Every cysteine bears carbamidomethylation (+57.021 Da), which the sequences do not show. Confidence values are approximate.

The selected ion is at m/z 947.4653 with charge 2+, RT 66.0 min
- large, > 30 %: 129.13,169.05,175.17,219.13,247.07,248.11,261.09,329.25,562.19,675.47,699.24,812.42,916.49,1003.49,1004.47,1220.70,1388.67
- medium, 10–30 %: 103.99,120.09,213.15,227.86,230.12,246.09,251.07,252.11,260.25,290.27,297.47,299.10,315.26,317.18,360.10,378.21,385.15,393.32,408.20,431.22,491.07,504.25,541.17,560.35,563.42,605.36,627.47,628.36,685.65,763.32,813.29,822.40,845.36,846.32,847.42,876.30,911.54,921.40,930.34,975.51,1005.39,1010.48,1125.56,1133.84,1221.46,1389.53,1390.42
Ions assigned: no ion series assigned
Proposed sequence: none found
Precursor neutral mass: 1892.916 Da

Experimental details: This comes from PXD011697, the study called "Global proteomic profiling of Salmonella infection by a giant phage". Sample origin: Salmonella phage SPN3US. Protein cleavage by trypsin. The data come from Orbitrap Fusion Lumos. Expect fragment mass errors of up to 0.5 m/z.